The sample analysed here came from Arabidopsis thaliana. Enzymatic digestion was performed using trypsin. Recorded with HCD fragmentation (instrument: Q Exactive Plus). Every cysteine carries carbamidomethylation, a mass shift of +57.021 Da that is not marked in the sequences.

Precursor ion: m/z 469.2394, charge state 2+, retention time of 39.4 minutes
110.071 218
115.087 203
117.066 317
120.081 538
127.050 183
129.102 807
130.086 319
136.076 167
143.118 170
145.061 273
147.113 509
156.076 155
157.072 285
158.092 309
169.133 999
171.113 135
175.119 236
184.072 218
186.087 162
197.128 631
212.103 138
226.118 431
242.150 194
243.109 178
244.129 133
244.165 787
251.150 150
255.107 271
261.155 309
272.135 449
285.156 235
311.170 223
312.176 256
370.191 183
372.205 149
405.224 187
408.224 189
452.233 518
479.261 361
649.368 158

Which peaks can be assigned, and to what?
147.113 y1 +K, 261.155 y2 +N, 408.224 y3 +F, 479.261 y4 +A, 649.368 y6 +GI, 145.061 b2 +GS, 129.102 y1-H2O, 130.086 y1-NH3, 244.129 y2-NH3, 127.050 b2-H2O, 184.072 b3-H2O, 117.066 a2, 242.150 int GIA, 120.081 Imm-F

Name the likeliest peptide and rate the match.
GSGSGIAFNK (99%)

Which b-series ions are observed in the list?
b2.

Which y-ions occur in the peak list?
y1, y2, y3, y4 and y6.

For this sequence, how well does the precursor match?
The expected m/z is 469.2405, making the error -2.4 ppm.

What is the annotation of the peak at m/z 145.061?
The peak at m/z 145.061 is assigned to b2, which represents the first 2 residues (GS), charge 1+.